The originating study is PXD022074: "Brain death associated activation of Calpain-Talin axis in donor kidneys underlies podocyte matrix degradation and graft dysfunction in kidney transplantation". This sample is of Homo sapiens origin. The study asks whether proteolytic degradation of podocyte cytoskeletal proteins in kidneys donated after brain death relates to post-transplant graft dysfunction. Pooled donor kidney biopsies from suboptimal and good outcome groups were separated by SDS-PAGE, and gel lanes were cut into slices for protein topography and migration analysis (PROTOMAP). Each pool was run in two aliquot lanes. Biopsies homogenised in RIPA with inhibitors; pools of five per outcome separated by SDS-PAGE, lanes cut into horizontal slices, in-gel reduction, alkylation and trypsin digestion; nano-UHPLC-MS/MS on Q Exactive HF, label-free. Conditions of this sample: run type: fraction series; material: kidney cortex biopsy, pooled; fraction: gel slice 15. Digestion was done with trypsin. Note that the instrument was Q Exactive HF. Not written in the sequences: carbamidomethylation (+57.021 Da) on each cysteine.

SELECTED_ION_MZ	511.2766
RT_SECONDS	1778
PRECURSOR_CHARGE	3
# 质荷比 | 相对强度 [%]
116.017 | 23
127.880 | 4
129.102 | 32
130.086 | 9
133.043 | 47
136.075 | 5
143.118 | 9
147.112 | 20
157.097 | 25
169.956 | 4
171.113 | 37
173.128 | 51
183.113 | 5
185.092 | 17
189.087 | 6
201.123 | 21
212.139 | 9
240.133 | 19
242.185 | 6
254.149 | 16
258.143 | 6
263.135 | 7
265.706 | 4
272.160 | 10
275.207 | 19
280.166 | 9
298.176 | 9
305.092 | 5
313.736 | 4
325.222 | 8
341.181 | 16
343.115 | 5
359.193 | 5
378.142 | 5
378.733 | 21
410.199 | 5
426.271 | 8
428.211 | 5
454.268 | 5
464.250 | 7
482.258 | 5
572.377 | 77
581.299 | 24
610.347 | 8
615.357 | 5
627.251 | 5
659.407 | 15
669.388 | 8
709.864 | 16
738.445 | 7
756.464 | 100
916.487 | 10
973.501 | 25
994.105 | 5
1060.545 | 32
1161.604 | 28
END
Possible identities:
1. IGTVTSGCPSPSLKK (prob. 99%)
Calculated monoisotopic mass: 1530.8076 Da
Precursor error: +0.3 ppm
Explained intensity: 84%
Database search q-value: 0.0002
From protein: Aminomethyltransferase, mitochondrial (AMT, P48728)
Neutral mass: 1530.808 Da
Order taken from the database: P11-L13
Interpreted peaks: 147.112 y1, 275.207 y2, 572.377 y5, 659.407 y6, 756.464 y7, 378.733 y7^2+, 916.487 y8, 973.501 y9, 1060.545 y10, 1161.604 y11, 581.299 y11^2+, 709.864 y14^2+, 171.113 b2, 272.160 b3, 129.102 y1-18, 130.086 y1-17, 738.445 y7-18, 254.149 b3-18, 454.268 b5-18, 143.118 a2, 157.097 internal PS-28, 173.128 internal TV-28, 183.113 internal TV-18, 185.092 internal PS, 189.087 internal TS, 201.123 internal TV, 240.133 internal GTV-18, 242.185 internal LK, 258.143 internal GTV, 280.166 internal PSL-18, 298.176 internal PSL, 305.092 internal SGC, 359.193 internal GTVT, 426.271 internal PSLK, 482.258 internal PSPSL, 133.043 imm(C(cam))